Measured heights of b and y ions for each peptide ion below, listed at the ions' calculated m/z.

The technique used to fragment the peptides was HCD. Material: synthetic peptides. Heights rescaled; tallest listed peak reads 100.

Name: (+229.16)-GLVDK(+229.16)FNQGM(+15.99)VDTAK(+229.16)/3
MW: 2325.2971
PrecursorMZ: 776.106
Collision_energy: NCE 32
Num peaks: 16
376.276 43 y1
400.276 29 b2
447.313 43 y2
486.318 29 b5++
499.344 14 b3
548.361 100 y3
559.852 14 b6++
614.371 86 b4
616.874 43 b7++
663.387 57 y4
680.903 71 b8++
709.414 43 b9++
762.456 29 y5
782.932 29 b10++
856.974 43 y11++
889.979 29 b12++

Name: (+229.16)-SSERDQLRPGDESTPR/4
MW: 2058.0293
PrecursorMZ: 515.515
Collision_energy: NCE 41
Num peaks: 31
175.119 46 y1
272.172 42 y2
317.202 15 b1
345.193 16 b4++
373.219 17 y3
401.221 17 b8+++
402.706 60 b5++
404.234 34 b2
429.701 15 y8++
452.579 2 b10+++
460.251 63 y4
466.735 64 b6++
490.921 100 b11+++
507.752 12 y9++
509.594 12 y13+++
523.277 33 b7++
533.277 41 b3
533.936 29 b12+++
562.946 16 b13+++
564.294 30 y10++
581.619 12 y15+++
589.294 67 y5
596.629 13 b14+++
628.323 41 y11++
628.980 10 b15+++
685.837 32 y12++
704.321 12 y6
735.879 4 b11++
761.342 26 y7
804.405 3 b5
858.395 58 y8

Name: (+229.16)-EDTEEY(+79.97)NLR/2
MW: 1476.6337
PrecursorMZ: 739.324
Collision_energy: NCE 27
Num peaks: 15
175.119 64 y1
288.203 13 y2
359.213 31 b1
402.246 6 y3
474.240 100 b2
575.287 12 b3
645.276 27 y4
704.330 28 b4
774.318 20 y5
833.373 33 b5
1004.408 43 y7
1076.402 8 b6
1119.435 11 y8
1190.445 13 b7
1303.529 14 b8

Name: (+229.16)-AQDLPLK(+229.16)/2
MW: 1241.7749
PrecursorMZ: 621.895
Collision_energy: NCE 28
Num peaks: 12
301.207 17 b1
376.276 18 y1
429.266 10 b2
489.360 3 y2
544.293 100 b3
586.413 51 y3
657.377 37 b4
699.497 67 y4
754.430 2 b5
814.524 8 y5
867.514 6 b6
942.582 8 y6

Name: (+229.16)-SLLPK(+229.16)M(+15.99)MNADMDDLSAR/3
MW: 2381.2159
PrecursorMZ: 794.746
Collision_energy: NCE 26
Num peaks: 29
175.119 42 y1
246.156 7 y2
317.202 31 b1
333.188 6 y3
430.286 51 b2
446.272 100 y4
499.344 20 b5++
543.370 73 b3
561.299 54 y5
572.862 5 b6++
638.382 6 b7++
640.423 2 b4
676.326 4 y6
695.404 6 b8++
730.922 7 b9++
788.436 22 b10++
807.367 53 y7
911.469 10 b12++
920.434 18 y14++
922.393 12 y8
968.983 27 b13++
976.976 4 y15++
993.431 9 y9
1025.525 3 b14++
1033.518 6 y16++
1069.041 3 b15++
1104.559 5 b16++
1107.474 11 y10
1238.514 5 y11

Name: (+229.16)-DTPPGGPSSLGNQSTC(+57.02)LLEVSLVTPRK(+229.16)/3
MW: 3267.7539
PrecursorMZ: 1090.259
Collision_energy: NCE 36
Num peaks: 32
315.218 8 y3++
345.197 60 b1
365.742 4 y4++
376.276 100 y1
446.245 86 b2
471.819 5 y6++
515.335 9 y7++
543.298 7 b3
564.869 17 y8++
629.430 24 y3
685.932 6 y10++
697.372 32 b5
730.477 28 y4
742.474 7 y11++
754.393 64 b6
822.489 5 y12++
829.546 23 y5
851.446 6 b7
873.013 5 y13++
916.529 9 y14++
938.478 20 b8
1025.510 28 b9
1029.662 55 y7
1128.730 38 y8
1138.594 32 b10
1195.616 15 b11
1257.773 43 y9
1286.702 6 y22++
1309.659 12 b12
1370.857 24 y10
1437.717 9 b13
1483.941 9 y11

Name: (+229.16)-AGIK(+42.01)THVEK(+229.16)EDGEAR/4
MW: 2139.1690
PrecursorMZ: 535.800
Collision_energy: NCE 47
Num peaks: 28
175.119 54 y1
246.156 100 y2
301.207 29 b1
321.213 4 b4++
358.229 85 b2
371.737 4 b5++
375.199 2 y3
432.220 82 y4
440.266 12 b6++
466.911 2 y10+++
471.313 63 b3
488.969 2 b9+++
489.800 2 b7++
517.277 11 y7++
547.247 13 y5
554.322 2 b8++
570.326 2 b11+++
581.799 20 y8++
631.333 24 y9++
632.347 6 b13+++
641.418 50 b4
676.290 6 y6
699.862 7 y10++
742.466 21 b5
750.386 3 y11++
835.439 1 y12++
978.593 1 b7
1162.590 2 y8

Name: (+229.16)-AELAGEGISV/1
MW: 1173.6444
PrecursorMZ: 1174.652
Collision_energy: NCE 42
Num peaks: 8
205.118 2 y2
301.207 38 b1
430.250 100 b2
543.334 30 b3
614.371 15 b4
671.393 11 b5
800.435 7 b6
857.457 6 b7

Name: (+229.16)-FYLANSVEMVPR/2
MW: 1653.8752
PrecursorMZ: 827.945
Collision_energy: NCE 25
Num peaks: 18
175.119 18 y1
272.172 65 y2
371.240 19 y3
377.239 100 b1
502.281 70 y4
540.302 79 b2
631.323 14 y5
653.386 65 b3
724.423 38 b4
817.424 14 y7
838.466 21 b5
925.498 16 b6
931.467 29 y8
1002.504 58 y9
1115.588 35 y10
1153.609 43 b8
1278.651 45 y11
1383.718 22 b10